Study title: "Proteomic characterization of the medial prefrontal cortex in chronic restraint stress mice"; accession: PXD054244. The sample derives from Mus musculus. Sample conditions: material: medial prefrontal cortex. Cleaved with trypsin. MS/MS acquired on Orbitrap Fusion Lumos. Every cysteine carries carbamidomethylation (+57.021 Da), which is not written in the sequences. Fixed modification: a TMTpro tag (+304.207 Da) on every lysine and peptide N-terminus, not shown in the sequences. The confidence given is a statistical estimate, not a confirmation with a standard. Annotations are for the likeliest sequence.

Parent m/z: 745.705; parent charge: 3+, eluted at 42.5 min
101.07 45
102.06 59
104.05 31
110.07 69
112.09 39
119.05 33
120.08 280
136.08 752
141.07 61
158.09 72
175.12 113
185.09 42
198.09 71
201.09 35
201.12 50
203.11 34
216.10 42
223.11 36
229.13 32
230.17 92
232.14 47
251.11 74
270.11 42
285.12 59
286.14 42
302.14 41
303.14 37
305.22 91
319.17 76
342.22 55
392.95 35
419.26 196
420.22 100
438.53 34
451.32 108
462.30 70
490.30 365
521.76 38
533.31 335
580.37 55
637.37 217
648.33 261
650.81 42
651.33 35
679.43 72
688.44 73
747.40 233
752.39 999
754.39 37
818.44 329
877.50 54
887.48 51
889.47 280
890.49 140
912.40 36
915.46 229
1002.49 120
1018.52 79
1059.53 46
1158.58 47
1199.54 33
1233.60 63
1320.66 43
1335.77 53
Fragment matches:
175.12	y1 +R
232.14	y2 +G
319.17	y3 +S
420.22	y4 +T
533.31	y5 +L
648.33	y6 +D
747.40	y7 +V
818.44	y8 +A
889.47	y9 +A
1018.52	y10 +E
419.26	b1 +N
490.30	b2 +A
637.37	b3 +F
752.39	b4 +D
915.46	b5 +Y
1002.49	b6 +S
1059.53	b7 +G
158.09	y1-17
302.14	y3-17
1158.58	y12-18
462.30	a2
198.09	internal GGT-18
201.09	internal EA
216.10	internal GGT
223.11	internal YS-28
251.11	internal YS
286.14	internal AVD
102.06	imm(E)
112.09	imm(R-17)
120.08	imm(F)
136.08	imm(Y)
305.22	tag ion
Candidates, best first:
- NAFDYSGGTEAAVDLTSGR, 99%
Chemical formula: C89[13C]7H148N24[15N]2O35
Monoisotopic mass: 2234.0776 Da
Cleavages seen: 17 of 18
Organism: Mus musculus